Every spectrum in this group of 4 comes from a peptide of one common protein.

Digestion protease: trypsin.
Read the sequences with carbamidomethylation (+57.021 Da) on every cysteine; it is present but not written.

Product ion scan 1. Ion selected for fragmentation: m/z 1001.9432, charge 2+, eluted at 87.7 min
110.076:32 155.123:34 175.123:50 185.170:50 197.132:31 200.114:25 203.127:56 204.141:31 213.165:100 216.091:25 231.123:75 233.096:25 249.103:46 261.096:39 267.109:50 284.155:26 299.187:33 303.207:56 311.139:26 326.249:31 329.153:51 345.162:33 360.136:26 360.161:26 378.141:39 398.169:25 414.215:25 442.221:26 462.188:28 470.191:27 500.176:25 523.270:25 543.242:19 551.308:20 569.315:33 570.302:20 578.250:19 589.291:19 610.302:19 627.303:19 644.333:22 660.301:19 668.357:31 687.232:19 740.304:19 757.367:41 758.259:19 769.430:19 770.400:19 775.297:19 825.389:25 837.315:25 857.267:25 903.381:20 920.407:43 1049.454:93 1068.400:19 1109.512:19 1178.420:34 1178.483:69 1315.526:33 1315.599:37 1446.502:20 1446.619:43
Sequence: VLIACMHEEYFSYANR
Probability: 0.99
Peaks accounted for:
y1	175.123
a2	185.170
b2	213.165
b3	326.249
internal-IAC	345.162
internal-YFS	398.169
internal-ACMH	500.176
y4	523.270
y5	610.302
y6	757.367
b7	825.389
y7-NH3	903.381
y7	920.407
y8	1049.454
y9	1178.483
y10	1315.599
y11	1446.619

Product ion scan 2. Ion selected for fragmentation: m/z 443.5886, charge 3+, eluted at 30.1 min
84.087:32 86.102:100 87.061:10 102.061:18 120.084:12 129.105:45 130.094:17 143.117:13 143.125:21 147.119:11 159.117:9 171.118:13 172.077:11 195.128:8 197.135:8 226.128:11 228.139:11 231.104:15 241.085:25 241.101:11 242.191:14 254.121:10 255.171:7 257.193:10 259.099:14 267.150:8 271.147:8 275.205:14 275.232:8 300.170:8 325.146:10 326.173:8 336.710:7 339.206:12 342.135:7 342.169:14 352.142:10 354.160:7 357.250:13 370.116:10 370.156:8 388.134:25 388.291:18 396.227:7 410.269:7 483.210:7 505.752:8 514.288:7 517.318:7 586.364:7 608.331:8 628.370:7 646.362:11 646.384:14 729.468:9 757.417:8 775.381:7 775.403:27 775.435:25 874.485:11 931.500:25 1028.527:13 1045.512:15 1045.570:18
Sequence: IGLNGVEEELKK
Probability: 0.99
Peaks accounted for:
a2	143.117
b2	171.118
y2-H2O	257.193
y2	275.205
internal-EEE	388.134
y3	388.291
y9-H2O++	514.288
y4	517.318
y11++	608.331
y5-H2O	628.370
y5	646.384
y6-H2O	757.417
y6	775.435
y7	874.485
y8	931.500
y9-NH3	1028.527
y9	1045.570

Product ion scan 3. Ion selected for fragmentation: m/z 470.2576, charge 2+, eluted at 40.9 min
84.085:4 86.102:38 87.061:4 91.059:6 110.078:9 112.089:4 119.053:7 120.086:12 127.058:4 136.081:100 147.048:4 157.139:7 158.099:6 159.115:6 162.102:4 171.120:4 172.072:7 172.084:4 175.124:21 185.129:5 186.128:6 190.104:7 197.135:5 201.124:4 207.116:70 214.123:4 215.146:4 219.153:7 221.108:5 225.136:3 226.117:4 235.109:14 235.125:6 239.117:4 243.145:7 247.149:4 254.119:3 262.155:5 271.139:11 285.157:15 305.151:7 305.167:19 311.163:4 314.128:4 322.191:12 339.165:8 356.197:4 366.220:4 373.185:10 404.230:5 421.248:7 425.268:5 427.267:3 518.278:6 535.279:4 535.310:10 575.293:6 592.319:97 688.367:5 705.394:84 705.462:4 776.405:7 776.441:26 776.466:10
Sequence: YAIGNVFR
Probability: 0.99
Peaks accounted for:
imm(R-NH3)	112.089
a1	136.081
y1-NH3	158.099
internal-GN	172.072
y1	175.124
internal-AI	185.129
internal-NV-CO	186.128
a2	207.116
internal-NV	214.123
internal-VF-CO	219.153
b2	235.109
internal-VF	247.149
internal-GNV	271.139
internal-IGN	285.157
y2-NH3	305.167
y2	322.191
internal-AIGN	356.197
y3-NH3	404.230
y3	421.248
y4-NH3	518.278
y4	535.310
y5-NH3	575.293
y5	592.319
y6-NH3	688.367
y6	705.394
y7	776.441

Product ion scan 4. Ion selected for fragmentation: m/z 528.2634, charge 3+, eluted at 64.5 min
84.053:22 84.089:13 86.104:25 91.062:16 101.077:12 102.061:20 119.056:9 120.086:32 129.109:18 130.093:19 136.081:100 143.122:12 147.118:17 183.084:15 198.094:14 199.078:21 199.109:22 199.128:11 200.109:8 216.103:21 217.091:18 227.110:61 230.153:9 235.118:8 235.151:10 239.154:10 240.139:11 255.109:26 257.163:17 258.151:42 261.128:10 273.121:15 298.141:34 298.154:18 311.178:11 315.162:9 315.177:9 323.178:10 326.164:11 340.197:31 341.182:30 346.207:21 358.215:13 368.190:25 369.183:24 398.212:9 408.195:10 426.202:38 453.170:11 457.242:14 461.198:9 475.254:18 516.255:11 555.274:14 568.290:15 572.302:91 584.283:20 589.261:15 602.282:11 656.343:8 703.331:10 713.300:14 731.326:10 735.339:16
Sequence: QSGIFSEVYPEAQK
Probability: 0.99
Peaks accounted for:
y1	147.118
b2-H2O	198.094
b2-NH3	199.078
b2	216.103
b3-H2O	255.109
y2-H2O	257.163
y2-NH3	258.151
b3	273.121
internal-PEA	298.141
y3	346.207
y6++	368.190
b4-NH3	369.183
internal-PEAQ	426.202
y4-H2O	457.242
y4	475.254
b5-NH3	516.255
y5-NH3	555.274
y5	572.302
b6-H2O	602.282
b7-H2O	731.326
y6	735.339

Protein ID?
Histidine--tRNA ligase (hisS, P56455, Helicobacter pylori).

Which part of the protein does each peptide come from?
YAIGNVFR (102-109), IGLNGVEEELKK (191-202), VLIACMHEEYFSYANR (348-363), QSGIFSEVYPEAQK (370-383).

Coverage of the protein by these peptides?
Residues covered: 50; residues in the protein: 442; coverage: 11%.